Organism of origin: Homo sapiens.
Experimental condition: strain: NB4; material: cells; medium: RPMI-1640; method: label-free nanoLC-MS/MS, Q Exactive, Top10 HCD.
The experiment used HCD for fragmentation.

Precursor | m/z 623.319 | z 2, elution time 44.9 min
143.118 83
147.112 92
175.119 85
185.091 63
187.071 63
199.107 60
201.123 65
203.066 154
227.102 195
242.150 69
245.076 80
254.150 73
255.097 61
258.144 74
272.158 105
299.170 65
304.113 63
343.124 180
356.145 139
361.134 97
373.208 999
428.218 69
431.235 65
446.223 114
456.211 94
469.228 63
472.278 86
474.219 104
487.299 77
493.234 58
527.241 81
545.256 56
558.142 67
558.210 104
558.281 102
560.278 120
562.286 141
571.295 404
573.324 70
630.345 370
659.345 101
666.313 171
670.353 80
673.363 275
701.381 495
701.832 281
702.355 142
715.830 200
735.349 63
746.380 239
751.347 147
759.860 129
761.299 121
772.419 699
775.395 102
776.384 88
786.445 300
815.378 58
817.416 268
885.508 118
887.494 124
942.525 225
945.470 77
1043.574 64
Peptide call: SDTGLAAGTVPEK, probability 99%
Formula: C52H88N14O21
Monoisotopic mass: 1244.6248 Da
Share of listed intensity explained: 54%
Cleavages seen: 10 of 12
Protein match: Lysine-specific demethylase 3B (KDM3B, Q7LBC6)
Assignments: 147.112 is y(1)+; 199.107 is int. PE-CO; 201.123 is int. TV; 203.066 is b(2)+; 227.102 is int. PE; 242.150 is int. GLA; 254.150 is int. TGL-H2O; 258.144 is y(2)-H2O+; 272.158 is int. TGL; 304.113 is b(3)+; 343.124 is b(4)-H2O+; 361.134 is b(4)+; 373.208 is y(3)+; 446.223 is a(5)+; 456.211 is b(5)-H2O+; 472.278 is y(4)+; 474.219 is b(5)+; 527.241 is b(6)-H2O+; 545.256 is b(6)+; 571.295 is y(12)-NH3++; 573.324 is y(5)+; 630.345 is y(6)+; 701.381 is y(7)+; 772.419 is y(8)+; 885.508 is y(9)+; 942.525 is y(10)+; 1043.574 is y(11)+